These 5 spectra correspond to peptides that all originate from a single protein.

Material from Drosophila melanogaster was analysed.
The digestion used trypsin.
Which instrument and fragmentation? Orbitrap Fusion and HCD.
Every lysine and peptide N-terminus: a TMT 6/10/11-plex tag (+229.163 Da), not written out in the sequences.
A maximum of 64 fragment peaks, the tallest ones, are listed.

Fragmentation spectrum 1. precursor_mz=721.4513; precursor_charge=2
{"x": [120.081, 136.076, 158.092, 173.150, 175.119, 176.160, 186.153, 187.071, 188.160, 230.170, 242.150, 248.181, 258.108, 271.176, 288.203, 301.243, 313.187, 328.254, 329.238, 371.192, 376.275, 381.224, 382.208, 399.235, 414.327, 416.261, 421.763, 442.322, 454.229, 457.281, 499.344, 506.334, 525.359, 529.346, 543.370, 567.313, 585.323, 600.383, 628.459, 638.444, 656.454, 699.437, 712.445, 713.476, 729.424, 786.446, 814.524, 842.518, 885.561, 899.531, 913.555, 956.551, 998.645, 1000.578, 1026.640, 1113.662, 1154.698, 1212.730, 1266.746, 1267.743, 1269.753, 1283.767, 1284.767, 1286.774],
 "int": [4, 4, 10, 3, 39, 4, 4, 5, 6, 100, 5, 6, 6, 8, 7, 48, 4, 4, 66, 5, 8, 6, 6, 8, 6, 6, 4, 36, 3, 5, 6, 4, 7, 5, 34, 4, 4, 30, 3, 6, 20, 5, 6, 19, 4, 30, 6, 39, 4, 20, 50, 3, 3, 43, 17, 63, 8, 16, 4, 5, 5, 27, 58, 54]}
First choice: VLTIGEAIQLR - confident
Ion assignments: 230.170 (intact tag) | 329.238 (b1) | 1113.662 (y10) | 913.555 (b7) | 301.243 (a1) | 1000.578 (y9) | 175.119 (y1) | 842.518 (b6) | 442.322 (b2) | 543.370 (b3) | 600.383 (y5) | 786.446 (y7) | 899.531 (y8) | 656.454 (b4) | 713.476 (b5) | 1026.640 (b8) | 158.092 (y1-NH3) | 399.235 (y3-NH3) | 271.176 (y2-NH3) | 1154.698 (b9) | 525.359 (b3-H2O) | 288.203 (y2) | 258.108 (int GEA) | 638.444 (b4-H2O) | 814.524 (a6) | 712.445 (parent-H2O²⁺) | 414.327 (a2) | 416.261 (y3) | 187.071 (int GE) | 371.192 (int IGEA) | 242.150 (int IQ) | 529.346 (y4) | 885.561 (a7) | 313.187 (int AIQ) | 729.424 (y6) | 998.645 (a8) | 628.459 (a4)

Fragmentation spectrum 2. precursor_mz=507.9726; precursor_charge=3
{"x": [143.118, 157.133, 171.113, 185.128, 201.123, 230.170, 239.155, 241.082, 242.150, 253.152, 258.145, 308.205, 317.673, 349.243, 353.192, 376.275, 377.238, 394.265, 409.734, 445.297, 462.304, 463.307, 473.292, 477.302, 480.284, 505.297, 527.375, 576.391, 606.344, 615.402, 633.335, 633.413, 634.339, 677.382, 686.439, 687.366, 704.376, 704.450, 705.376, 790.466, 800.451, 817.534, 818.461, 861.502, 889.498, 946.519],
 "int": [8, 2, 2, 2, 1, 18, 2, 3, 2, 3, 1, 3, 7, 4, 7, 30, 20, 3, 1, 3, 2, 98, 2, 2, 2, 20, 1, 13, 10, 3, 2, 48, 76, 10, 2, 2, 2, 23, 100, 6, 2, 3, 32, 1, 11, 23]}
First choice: FQEALAGLSK - confident
Ion assignments: 705.376 (b4) | 463.307 (y2) | 634.339 (b3) | 633.413 (y4) | 818.461 (b5) | 376.275 (y1) | 704.450 (y5) | 946.519 (b7) | 505.297 (b2) | 377.238 (b1) | 230.170 (intact tag) | 576.391 (y3) | 889.498 (b6) | 677.382 (a4) | 606.344 (a3) | 143.118 (int GL-CO) | 790.466 (a5) | 349.243 (a1) | 615.402 (y4-H2O) | 308.205 (y4-H2O²⁺) | 817.534 (y6) | 445.297 (y2-H2O) | 687.366 (b4-H2O) | 242.150 (int LAG) | 185.128 (int AL) | 171.113 (int GL) | 686.439 (y5-H2O) | 800.451 (b5-H2O) | 477.302 (a2) | 157.133 (int AL-CO) | 201.123 (int LS) | 258.145 (int GLS) | 861.502 (a6)

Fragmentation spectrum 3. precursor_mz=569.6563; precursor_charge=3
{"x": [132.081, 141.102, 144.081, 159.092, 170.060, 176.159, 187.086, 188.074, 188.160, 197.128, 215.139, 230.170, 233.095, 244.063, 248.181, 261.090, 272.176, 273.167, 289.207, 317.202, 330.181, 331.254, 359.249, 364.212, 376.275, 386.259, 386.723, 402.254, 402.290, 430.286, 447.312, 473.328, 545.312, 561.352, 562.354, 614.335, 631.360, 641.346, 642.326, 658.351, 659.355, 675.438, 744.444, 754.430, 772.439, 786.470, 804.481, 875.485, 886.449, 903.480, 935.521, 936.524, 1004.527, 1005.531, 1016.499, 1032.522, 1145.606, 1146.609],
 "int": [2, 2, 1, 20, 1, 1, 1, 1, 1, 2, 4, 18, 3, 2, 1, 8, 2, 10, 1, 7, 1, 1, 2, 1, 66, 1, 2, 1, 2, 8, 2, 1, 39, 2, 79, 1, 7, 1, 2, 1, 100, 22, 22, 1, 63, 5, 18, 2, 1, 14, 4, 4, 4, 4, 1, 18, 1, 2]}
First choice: SLDNLMELWK - confident
Ion assignments: 659.355 (b4) | 562.354 (y2) | 376.275 (y1) | 772.439 (b5) | 545.312 (b3) | 675.438 (y3) | 744.444 (a5) | 159.092 (W immonium) | 1032.522 (b7) | 230.170 (intact tag) | 804.481 (y4) | 903.480 (b6) | 273.167 (y2-NH3²⁺) | 430.286 (b2) | 261.090 (int ME) | 317.202 (b1) | 631.360 (a4) | 786.470 (y4-H2O) | 936.524 (y5 M+1) | 1005.531 (a7 M+1) | 1004.527 (a7) | 935.521 (y5) | 233.095 (int ME-CO) | 875.485 (a6) | 402.290 (a2) | 642.326 (b4-NH3) | 359.249 (y1-NH3) | 1145.606 (b8) | 886.449 (b6-NH3) | 641.346 (b4-H2O) | 754.430 (b5-H2O) | 289.207 (a1)

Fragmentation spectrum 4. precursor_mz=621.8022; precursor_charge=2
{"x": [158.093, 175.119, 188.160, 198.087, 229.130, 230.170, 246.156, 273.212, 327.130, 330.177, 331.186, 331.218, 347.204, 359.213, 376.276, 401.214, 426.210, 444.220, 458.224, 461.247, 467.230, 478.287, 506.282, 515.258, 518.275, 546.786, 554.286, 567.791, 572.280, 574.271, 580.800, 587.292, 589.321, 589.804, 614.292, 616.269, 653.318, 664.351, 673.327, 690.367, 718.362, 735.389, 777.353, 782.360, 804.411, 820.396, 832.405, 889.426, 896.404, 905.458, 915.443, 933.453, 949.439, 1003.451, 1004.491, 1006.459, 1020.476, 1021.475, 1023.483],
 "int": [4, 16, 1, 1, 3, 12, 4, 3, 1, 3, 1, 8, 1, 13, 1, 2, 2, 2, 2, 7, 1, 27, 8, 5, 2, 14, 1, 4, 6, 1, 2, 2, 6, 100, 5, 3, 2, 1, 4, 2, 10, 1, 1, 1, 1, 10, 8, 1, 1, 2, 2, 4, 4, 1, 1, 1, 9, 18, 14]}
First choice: EFM(+15.99)ENTAR - confident
Ion assignments: 589.804 (parent-CH4SO²⁺) | 478.287 (a2) | 175.119 (y1) | 359.213 (b1) | 230.170 (intact tag) | 718.362 (b4-CH4SO) | 820.396 (y7-CH4SO) | 832.405 (b5-CH4SO) | 331.218 (a1) | 506.282 (b2) | 461.247 (y4) | 572.280 (y5-H2O) | 589.321 (b3-CH4SO) | 158.093 (y1-NH3) | 246.156 (y2) | 933.453 (b6-CH4SO) | 673.327 (y6-CH4SO) | 330.177 (y3-NH3) | 229.130 (y2-NH3) | 444.220 (y4-NH3) | 653.318 (b3) | 1004.491 (b7-CH4SO) | 782.360 (b4) | 347.204 (y3) | 896.404 (b5)

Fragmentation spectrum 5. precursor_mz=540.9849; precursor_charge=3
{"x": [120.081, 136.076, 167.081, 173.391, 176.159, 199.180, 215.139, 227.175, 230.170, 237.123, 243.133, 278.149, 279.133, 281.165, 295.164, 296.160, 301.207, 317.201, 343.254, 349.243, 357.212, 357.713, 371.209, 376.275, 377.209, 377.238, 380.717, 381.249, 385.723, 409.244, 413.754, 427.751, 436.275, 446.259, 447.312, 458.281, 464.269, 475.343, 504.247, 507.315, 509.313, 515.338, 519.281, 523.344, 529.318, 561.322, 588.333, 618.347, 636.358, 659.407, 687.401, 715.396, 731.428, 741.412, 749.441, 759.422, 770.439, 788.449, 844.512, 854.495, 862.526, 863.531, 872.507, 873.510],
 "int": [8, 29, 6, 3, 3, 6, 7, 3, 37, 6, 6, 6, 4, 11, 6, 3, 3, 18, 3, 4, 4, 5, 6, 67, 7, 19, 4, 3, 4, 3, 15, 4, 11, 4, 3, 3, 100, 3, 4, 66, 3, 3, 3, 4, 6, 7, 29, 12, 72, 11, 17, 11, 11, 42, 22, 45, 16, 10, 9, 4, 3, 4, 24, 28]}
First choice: SFPPTLIEMK - confident
Ion assignments: 464.269 (b2) | 636.358 (y3) | 376.275 (y1) | 507.315 (y2) | 759.422 (b5) | 741.412 (b5-H2O) | 230.170 (intact tag) | 872.507 (b6) | 749.441 (y4) | 317.201 (b1) | 618.347 (y3-H2O) | 436.275 (a2) | 731.428 (y4-H2O) | 844.512 (y5-H2O) | 120.081 (F immonium) | 215.139 (int TL) | 561.322 (b3) | 243.133 (int IE) | 199.180 (int LI-CO) | 278.149 (int PPT-H2O) | 446.259 (b2-H2O) | 854.495 (b6-H2O) | 409.244 (int PPTL) | 227.175 (int LI) | 862.526 (y5) | 296.160 (int PPT)

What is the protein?
Short stop, isoform H (shot, A1Z9J3).